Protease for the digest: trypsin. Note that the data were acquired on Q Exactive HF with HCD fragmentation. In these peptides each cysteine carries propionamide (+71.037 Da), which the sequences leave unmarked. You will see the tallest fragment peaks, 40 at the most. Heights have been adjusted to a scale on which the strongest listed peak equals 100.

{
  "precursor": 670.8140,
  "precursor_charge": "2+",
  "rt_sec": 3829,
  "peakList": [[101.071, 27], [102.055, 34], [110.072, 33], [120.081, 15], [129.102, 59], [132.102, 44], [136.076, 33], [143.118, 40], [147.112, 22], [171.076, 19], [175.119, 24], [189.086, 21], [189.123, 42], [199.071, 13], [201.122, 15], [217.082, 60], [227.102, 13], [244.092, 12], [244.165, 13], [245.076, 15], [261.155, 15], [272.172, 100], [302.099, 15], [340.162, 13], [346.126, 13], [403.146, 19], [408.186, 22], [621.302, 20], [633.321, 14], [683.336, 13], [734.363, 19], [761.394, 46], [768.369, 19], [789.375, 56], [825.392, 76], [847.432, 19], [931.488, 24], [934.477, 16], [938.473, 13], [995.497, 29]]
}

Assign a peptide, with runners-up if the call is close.
TDEGLGFNVM(+15.99)GGK 0.99

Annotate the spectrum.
{"imm E": 102.055, "imm F": 120.081, "y_1-H2O+": 129.102, "y_1+": 147.112, "a_2+": 189.086, "b_2-H2O+": 199.071, "b_2+": 217.082, "y_3+": 261.155, "int DEG": 302.099, "b_3+": 346.126, "b_4+": 403.146, "y_4+": 408.186, "y_6+": 621.302, "y_8-CH4SO+": 761.394, "y_7+": 768.369, "y_8+": 825.392, "y_9+": 938.473, "y_10+": 995.497}

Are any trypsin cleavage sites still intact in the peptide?
Count: 0.

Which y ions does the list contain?
y1, y3, y4, y6, y7, y8, y9 and y10.

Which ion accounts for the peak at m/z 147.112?
At m/z 147.112: y_1+, corresponding to the last residue (K), charge 1+.

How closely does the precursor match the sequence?
Error in ppm: +4.2 (calculated m/z 670.8112).